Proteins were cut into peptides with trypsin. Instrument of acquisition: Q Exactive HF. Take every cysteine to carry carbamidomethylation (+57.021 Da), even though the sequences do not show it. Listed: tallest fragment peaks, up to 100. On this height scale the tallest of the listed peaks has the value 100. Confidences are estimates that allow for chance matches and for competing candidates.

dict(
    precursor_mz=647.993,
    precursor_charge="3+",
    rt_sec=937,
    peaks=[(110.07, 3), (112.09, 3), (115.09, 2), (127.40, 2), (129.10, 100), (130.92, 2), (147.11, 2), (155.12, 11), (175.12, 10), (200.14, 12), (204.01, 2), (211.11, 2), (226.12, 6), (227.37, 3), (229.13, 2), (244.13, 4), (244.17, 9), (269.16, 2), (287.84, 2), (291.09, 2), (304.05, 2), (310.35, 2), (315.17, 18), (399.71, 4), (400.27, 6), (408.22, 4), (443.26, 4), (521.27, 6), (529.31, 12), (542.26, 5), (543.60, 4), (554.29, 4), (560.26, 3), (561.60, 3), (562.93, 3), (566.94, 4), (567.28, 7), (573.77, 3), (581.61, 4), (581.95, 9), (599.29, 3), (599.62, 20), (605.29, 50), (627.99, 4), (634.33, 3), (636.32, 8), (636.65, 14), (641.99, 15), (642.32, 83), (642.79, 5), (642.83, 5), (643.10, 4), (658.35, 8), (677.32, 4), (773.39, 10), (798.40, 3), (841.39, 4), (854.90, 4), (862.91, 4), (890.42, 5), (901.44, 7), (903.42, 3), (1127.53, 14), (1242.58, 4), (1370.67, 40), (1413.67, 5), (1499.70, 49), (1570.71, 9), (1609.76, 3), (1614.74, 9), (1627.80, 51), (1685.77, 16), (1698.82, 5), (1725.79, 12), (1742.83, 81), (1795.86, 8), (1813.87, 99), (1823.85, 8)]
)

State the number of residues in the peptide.
Residues: 16.

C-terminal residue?
K (lysine).

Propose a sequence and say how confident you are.
KADKESRPENEEERPK (prob. 99%)

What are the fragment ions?
112.09 [imm. R-NH3], 129.10 [y1-H2O], 147.11 [y1], 200.14 [b2], 244.17 [y2], 315.17 [b3], 399.71 [b7-NH3²⁺], 400.27 [y3], 408.22 [b7²⁺], 443.26 [b4], 521.27 [b9²⁺], 529.31 [y4], 554.29 [b5-H2O], 581.61 [y14³⁺], 605.29 [y15³⁺], 641.99 [parent-H2O³⁺], 642.32 [y10²⁺], 658.35 [y5], 677.32 [y11-NH3²⁺], 798.40 [b7-NH3], 841.39 [b14-NH3²⁺], 862.91 [y14-H2O²⁺], 901.44 [y7], 1127.53 [y9], 1370.67 [y11], 1413.67 [b12], 1499.70 [y12], 1627.80 [y13], 1698.82 [b14], 1725.79 [y14-NH3], 1742.83 [y14], 1795.86 [b15], 1813.87 [y15]